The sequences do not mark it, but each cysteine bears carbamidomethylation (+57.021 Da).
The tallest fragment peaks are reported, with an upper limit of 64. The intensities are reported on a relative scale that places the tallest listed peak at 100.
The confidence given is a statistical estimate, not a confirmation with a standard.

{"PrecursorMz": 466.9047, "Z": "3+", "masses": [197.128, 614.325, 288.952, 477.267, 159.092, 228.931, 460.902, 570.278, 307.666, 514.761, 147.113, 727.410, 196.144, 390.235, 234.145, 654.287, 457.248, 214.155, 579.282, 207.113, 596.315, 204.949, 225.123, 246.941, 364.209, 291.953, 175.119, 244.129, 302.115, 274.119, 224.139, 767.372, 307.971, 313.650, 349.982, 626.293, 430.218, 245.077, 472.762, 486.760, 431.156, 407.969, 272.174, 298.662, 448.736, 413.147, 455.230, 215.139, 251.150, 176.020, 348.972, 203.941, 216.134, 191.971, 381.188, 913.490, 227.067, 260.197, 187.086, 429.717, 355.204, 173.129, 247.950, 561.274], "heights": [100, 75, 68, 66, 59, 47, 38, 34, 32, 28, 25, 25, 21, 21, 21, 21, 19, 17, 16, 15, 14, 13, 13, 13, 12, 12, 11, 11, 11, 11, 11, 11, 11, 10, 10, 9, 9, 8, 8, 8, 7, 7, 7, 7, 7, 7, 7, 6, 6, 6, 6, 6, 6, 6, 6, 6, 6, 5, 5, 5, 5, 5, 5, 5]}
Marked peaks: 147.113 y1, 234.145 y2, 390.235 y3, 477.267 y4, 614.325 y5, 307.666 y5++, 727.410 y6, 364.209 y6++, 913.490 y7, 457.248 y7++, 514.761 y8++, 579.282 y9++, 216.134 y2-H2O, 596.315 y5-H2O, 298.662 y5-H2O++, 355.204 y6-H2O++, 448.736 y7-NH3++, 570.278 y9-H2O++, 224.139 b2-H2O, 225.123 b2-NH3, 654.287 b5-H2O, 767.372 b6-H2O, 214.155 a2, 460.902 p-H2O+++, 227.067 int. ED-H2O, 244.129 int. SK(fo), 245.077 int. ED, 251.150 int. LH, 274.119 int. DW-CO, 302.115 int. DW, 381.188 int. HSK(fo), 413.147 int. EDW-H2O, 431.156 int. EDW, 159.092 W immonium
Peptide call: QLEDWLHSK(fo)SK
Estimated probability: 90%
Mods: formylation on K9; Formula: C62H95N17O20; Monoisotopic mass: 1397.6939 Da; Precursor error: -1.2 ppm; Explained intensity: 60%; Bonds covered: 9 of 10; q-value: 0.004; Neutral mass: 1397.692 Da

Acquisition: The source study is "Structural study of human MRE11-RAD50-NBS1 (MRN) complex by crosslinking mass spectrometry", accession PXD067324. Sample origin: Homo sapiens. The sample: material: purified recombinant MRN complex with ATM and DNA; strain: Expi293F (expression host); treatment: BS3 crosslinking with 80 bp dsDNA, ATP and ATM; extract: in-gel trypsin digest. Digestion enzyme: trypsin. Analysis was carried out on Orbitrap Exploris 480. Peaks come from MaxQuant's processed lists, in which most multiply charged fragments are given as 1+.